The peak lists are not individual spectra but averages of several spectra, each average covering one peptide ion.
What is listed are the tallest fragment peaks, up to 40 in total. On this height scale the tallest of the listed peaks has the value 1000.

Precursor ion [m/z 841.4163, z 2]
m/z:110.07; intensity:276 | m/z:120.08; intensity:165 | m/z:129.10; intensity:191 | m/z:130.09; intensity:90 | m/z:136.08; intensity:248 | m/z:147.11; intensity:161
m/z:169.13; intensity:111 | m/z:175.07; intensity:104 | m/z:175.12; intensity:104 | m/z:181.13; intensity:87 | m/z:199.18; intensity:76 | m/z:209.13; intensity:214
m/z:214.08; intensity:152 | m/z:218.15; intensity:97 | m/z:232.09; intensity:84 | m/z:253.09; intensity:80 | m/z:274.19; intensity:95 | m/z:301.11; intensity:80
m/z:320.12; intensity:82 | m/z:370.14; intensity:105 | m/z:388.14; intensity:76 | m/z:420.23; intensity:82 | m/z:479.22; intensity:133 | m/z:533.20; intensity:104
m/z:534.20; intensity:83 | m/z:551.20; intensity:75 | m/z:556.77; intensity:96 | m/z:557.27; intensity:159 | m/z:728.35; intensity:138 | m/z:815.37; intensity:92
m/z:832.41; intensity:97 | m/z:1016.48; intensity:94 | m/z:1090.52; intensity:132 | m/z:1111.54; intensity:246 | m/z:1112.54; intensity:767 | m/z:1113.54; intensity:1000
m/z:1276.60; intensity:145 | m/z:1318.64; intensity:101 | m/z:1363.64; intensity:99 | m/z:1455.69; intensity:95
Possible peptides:
#1 (ac)-IAHDISSYSFVAMAK - almost certain
Modified residues: acetylation on the N-terminus
Molecular formula: C76H116N18O23S
Calculated monoisotopic mass: 1680.8181 Da
Share of listed intensity explained: 36%
Bond coverage: 8 of 14
Source protein: Enoyl-[acyl-carrier-protein] reductase [NADH] FabI (fabI, P0AEK4)
Position in protein: 115-129
Residues whose order the peaks leave open: I1-A2, S6-S9, F10-V11, A12-M13
Annotated peaks:
110.07 → immonium H
120.08 → immonium F
129.10 → y1-H2O
130.09 → y1-NH3
136.08 → immonium Y
147.11 → y1
209.13 → b2-H2O
218.15 → y2
420.23 → y4
479.22 → b4
728.35 → y13^2+
832.41 → precursor-H2O^2+
1016.48 → b9
1090.52 → y10
1318.64 → y12
1455.69 → y13

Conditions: Biological source: Escherichia coli. These are HCD spectra.